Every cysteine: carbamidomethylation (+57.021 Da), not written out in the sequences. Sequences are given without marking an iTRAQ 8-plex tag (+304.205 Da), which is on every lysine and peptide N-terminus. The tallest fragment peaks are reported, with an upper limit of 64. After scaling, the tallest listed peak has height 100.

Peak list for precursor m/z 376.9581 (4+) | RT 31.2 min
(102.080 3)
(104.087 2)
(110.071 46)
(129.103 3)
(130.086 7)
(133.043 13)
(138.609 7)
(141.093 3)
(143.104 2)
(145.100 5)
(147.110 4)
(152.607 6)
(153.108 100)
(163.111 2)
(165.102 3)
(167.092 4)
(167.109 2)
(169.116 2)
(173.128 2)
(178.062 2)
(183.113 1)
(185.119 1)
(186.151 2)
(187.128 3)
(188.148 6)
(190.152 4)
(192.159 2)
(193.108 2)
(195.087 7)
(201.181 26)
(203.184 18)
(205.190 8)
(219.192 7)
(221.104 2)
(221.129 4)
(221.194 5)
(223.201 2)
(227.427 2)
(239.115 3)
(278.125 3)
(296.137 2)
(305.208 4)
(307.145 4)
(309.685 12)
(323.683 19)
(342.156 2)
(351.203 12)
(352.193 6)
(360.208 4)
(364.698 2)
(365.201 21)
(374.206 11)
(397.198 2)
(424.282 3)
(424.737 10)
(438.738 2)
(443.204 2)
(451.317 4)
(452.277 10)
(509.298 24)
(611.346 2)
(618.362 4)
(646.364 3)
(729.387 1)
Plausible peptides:
#1 FGHTFCK, probability 99%
Modified residues: only the fixed ones | Formula: C55[13C]14H105N17[15N]2O16S | Error: -5.6 ppm | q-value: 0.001 | Precursor neutral mass: 1503.803 Da | Order taken from the database: none
Ion assignments: immonium H 110.07; immonium C(cam) 133.04; whole tag 305.21; b3(2+) 323.68; b4-H2O(2+) 365.20; b4(2+) 374.21; a1 424.28; b5-H2O(2+) 438.74; internal-GHTF 443.20; y1 451.32; b1 452.28; b2 509.30; y2 611.35; a3 618.36; b3 646.36; b4-H2O 729.39

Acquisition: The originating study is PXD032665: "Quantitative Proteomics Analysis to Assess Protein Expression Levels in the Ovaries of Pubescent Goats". The sample was taken from Capra hircus. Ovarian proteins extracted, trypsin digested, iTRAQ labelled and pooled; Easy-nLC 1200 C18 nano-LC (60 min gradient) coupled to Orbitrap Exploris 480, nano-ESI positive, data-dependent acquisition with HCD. Digestion enzyme: trypsin.